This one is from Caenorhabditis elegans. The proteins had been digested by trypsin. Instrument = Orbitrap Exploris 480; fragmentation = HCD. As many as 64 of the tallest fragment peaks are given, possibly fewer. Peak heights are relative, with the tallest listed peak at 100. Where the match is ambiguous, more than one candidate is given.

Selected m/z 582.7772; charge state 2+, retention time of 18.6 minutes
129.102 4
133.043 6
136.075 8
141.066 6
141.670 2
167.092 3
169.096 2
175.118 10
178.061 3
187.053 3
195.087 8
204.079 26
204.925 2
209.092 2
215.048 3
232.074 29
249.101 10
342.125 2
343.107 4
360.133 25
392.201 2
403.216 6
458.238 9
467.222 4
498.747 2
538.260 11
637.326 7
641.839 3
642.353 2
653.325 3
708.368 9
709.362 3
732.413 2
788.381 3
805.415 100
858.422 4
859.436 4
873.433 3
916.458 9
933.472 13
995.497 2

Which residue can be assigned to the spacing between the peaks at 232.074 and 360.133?
The residue matching the gap of 128.059 is glutamine (Q), residue mass 128.059.

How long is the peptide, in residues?
10 residues.

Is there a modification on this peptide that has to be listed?
Yes. To report: carbamidomethylation on C1.

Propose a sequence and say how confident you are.
C(+57.02)AQPAVAYER
Estimated confidence: 99%
Also possible: -

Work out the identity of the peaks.
a_1 (133.043), immonium Y (136.075), internal PA (169.096), y_1 (175.118), a_2 (204.079), b_2 (232.074), b_3-18 (342.125), b_3-17 (343.107), b_3 (360.133), y_7(2+) (403.216), y_8-18(2+) (458.238), y_3 (467.222), y_4 (538.260), y_5 (637.326), y_6 (708.368), y_7-17 (788.381), y_7 (805.415), y_8-17 (916.458), y_8 (933.472)

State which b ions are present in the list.
b2 and b3.

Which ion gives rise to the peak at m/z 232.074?
The peak at m/z 232.074 comes from b_2, that is, the first 2 residues (CA), charge 1+.